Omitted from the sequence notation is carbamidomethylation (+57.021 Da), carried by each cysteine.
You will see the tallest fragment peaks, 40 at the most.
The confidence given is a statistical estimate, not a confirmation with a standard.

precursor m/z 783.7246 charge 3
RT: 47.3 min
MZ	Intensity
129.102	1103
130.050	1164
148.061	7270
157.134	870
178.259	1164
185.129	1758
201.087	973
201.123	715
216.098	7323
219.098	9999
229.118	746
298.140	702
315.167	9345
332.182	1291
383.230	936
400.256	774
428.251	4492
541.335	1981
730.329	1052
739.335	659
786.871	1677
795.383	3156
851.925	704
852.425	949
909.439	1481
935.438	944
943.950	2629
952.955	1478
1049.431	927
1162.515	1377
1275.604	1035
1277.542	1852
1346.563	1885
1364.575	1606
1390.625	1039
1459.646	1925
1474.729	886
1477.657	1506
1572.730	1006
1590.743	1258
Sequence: TNVILSM(ox)DNSRNLDLDSIIAE 45% or TNVILSM(ox)DNNRSLDLDSIIAE 45%
Precursor neutral mass: 2348.152 Da
Ions assigned under the best match: 130.050: y1-H2O, 148.061: y1, 157.134: internal IA-CO, 185.129: internal IA, 201.087: y2-H2O, 201.123: internal LS, 216.098: b2, 219.098: y2, 229.118: internal LD, 298.140: b3-NH3, 315.167: b3, 332.182: y3, 400.256: a4, 428.251: b4, 541.335: b5, 786.871: b14-NH3²⁺, 795.383: b14²⁺, 851.925: b15²⁺, 852.425: b15²⁺ iso1, 909.439: b16²⁺, 943.950: b17-H2O²⁺, 952.955: b17²⁺, 1474.729: b13, 1572.730: b14-NH3

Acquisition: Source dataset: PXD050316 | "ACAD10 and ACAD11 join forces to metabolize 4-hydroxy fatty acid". Sample organism: Homo sapiens. Experimental condition: material: cell lysate affinity pull-down; extract: anti-HA pull-down. The peptides result from digestion with Glu-C. Acquisition: HCD on Orbitrap Fusion Lumos.